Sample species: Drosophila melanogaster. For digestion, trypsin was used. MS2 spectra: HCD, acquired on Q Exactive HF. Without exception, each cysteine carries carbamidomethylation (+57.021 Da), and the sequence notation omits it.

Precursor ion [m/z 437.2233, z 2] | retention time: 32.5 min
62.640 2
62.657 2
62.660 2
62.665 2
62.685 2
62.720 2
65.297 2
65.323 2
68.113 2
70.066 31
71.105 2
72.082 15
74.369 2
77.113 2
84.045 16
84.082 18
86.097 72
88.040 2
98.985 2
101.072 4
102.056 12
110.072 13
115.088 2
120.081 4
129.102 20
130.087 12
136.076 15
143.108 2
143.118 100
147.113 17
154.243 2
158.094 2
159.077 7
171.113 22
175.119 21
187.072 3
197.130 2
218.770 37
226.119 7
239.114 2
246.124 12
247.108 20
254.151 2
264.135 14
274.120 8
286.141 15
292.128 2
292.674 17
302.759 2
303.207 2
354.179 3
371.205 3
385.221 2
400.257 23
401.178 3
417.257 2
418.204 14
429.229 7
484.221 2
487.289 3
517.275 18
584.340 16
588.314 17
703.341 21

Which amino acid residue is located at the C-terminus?
Residue: arginine (R).

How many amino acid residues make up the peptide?
Residue count: 8.

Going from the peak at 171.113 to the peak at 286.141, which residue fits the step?
Between the peaks lies a gap of 115.028, matching aspartate (D), for which the residue mass is 115.027.

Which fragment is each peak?
y1 +R: 175.119
y3 +NE: 418.204
y4 +V: 517.275
y5 +A: 588.314
y6 +D: 703.341
b2 +GL: 171.113
b3 +D: 286.141
y1-NH3: 158.094
y3-NH3: 401.178
a2: 143.118
int. DA-CO: 159.077
int. DA: 187.072
immonium V: 72.082
immonium E-H2O: 84.045
immonium L/I: 86.097
immonium D: 88.040
immonium E: 102.056

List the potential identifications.
GLDAVNER
Confidence: secure

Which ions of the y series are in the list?
y1, y3, y4, y5 and y6.